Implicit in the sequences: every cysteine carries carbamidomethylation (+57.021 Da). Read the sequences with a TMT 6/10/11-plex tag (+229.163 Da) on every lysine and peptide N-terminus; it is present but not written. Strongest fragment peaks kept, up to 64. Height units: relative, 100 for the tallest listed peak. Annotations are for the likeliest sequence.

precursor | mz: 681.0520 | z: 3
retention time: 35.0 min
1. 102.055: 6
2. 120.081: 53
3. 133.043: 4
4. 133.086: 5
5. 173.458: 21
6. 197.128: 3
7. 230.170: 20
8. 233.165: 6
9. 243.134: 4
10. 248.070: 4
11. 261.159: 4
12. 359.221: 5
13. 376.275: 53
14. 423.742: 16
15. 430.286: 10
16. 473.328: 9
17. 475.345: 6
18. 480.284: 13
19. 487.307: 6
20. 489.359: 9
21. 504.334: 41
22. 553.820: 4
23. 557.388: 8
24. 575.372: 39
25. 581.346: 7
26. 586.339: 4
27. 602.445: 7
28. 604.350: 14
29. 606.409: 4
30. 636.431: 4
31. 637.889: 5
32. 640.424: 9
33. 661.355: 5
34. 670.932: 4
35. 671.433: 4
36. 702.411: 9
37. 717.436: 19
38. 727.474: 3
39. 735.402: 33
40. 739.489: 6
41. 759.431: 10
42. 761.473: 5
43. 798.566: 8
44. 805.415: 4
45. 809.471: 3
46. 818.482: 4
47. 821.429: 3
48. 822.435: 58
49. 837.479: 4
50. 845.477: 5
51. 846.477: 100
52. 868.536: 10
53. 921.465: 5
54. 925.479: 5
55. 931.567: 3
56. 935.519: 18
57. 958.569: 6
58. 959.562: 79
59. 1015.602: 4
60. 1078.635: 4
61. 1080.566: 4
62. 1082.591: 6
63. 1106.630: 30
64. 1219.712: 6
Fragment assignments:
mz,ion
102.06,Imm-E
120.08,Imm-F
133.04,Imm-C(cam)
230.17,whole tag
233.17,LF-CO internal
243.13,LE internal
248.07,SC internal
261.16,LF internal
376.28,y1
430.29,b2
487.31,y2-NH3
504.33,y2
575.37,y3
586.34,b4-H2O
604.35,b4
717.44,b5
735.40,y4
805.42,y5-NH3
818.48,a6
822.44,y5
846.48,b6
931.57,a7
935.52,y6
959.56,b7
1078.64,a8
1082.59,y7
1106.63,b8
1219.71,b9
First choice: SLSSLELFLSCAQK, almost certain
Elemental formula: C85[13C]8H155N19[15N]2O27S
Calculated monoisotopic mass: 2040.1331 Da
Backbone bonds with an ion: 11 of 13
From protein: Coiled-coil domain-containing protein 91 (CCDC91, Q7Z6B0)
Residues: 414-427
Taxon: Homo sapiens
Order taken from the database: S1-L2

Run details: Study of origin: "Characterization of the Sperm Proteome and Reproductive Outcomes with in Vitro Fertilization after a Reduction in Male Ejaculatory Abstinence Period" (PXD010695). Taxonomy: Homo sapiens. Sample conditions: material: sperm from semen; clinical group: normal. Proteins were digested with trypsin. Tandem mass spectra were obtained on Orbitrap Fusion by means of HCD fragmentation.